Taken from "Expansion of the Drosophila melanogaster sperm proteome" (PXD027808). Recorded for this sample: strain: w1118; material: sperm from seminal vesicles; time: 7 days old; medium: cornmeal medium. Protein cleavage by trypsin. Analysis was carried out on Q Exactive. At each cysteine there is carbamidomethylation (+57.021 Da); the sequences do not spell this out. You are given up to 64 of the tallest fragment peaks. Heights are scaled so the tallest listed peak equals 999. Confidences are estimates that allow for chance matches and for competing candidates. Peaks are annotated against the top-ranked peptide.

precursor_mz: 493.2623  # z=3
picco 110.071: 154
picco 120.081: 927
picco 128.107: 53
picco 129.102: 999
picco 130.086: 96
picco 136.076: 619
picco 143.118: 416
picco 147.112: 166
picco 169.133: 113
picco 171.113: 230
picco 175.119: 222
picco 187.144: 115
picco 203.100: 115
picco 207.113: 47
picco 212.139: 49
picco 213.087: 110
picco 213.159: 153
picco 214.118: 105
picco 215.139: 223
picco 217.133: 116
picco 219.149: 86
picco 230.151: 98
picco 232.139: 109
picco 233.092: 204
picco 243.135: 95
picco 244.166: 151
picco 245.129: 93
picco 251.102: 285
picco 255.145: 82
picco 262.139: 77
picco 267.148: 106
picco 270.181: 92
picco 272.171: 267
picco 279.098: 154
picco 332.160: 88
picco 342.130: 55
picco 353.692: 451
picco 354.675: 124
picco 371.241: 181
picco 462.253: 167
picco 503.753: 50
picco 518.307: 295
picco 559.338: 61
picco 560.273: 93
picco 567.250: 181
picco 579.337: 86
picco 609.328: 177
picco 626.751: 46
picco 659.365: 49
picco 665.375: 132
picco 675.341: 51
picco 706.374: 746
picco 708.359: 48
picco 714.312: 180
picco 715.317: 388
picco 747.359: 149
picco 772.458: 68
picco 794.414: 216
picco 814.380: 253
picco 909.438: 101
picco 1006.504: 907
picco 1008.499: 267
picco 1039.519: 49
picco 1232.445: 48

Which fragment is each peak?
120.081 -> Imm-F; 175.119 -> y1; 215.139 -> a2; 243.135 -> b2; 255.145 -> y2-NH3; 272.171 -> y2; 342.130 -> internal PDE; 371.241 -> y3; 503.753 -> y8++; 518.307 -> y4; 609.328 -> y10-H2O++; 665.375 -> y5; 794.414 -> y6; 909.438 -> y7; 1006.504 -> y8

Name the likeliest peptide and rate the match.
{"IETKPDEFFVPR": 0.99}

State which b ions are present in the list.
b2.

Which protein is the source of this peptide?
FI01135p (Dmel\CG9624, Q9VFL8), residues 30 to 41.